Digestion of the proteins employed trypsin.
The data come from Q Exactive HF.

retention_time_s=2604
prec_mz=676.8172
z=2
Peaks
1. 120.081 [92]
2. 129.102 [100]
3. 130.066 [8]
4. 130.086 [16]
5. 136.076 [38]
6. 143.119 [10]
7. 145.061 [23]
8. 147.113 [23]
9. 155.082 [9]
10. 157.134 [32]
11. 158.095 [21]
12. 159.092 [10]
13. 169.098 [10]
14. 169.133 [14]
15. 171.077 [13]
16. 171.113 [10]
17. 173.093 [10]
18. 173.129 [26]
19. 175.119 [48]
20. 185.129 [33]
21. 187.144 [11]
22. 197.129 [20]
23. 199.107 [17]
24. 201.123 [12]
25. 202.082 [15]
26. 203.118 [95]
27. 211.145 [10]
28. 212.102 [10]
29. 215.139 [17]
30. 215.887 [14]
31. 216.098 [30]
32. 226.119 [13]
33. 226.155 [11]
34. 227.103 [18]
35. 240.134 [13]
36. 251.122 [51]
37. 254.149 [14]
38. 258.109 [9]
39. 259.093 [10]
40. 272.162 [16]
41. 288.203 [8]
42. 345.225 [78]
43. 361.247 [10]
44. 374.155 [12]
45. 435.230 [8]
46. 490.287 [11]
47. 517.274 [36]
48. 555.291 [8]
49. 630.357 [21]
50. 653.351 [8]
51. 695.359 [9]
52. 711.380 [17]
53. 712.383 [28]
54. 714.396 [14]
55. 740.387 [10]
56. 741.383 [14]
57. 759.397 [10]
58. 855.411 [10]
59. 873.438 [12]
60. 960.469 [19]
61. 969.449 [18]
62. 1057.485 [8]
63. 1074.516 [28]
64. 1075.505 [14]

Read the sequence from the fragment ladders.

Charge 2+ and m/z 676.8172 put the neutral mass of the precursor at 1351.620 Da.

y series, read from the C-terminus, beginning at water plus a proton (19.018):
y1 175.119: +156.101 = R
y2 288.203: +113.084 = L/I
y3 345.225: +57.022 = G
y5 517.274: +172.049 = possibly D + G (order not shown)
y6 630.357: +113.083 = L/I
y7 759.397: +129.040 = E
y8 873.438: +114.041 = N
y9 960.469: +87.031 = S
y10 1074.516: +114.047 = N
Going from the last y ion to the whole peptide (MH+): 278.11 = possibly F + M (order not shown)

Together the steps give (278.11 Da)NSNEL(172.049 Da)GLR, with each open stretch written as its mass. L stands for leucine or isoleucine, which have the same mass.

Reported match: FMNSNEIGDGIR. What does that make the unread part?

Gap 278.11 -> FM (278.109)
Gap 172.049 -> GD (172.048)
The whole peptide comes to 1351.619 Da, against 1351.620 measured.

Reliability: high, 99%
Annotation: Imm-F at 120.08 | y1-NH3 at 158.10 | y1 at 175.12 | a2 at 251.12 | y2 at 288.20 | y3 at 345.23 | y5 at 517.27 | y6 at 630.36 | y7-H2O at 741.38 | y7 at 759.40 | y8 at 873.44 | y9 at 960.47 | y10-NH3 at 1057.49 | y10 at 1074.52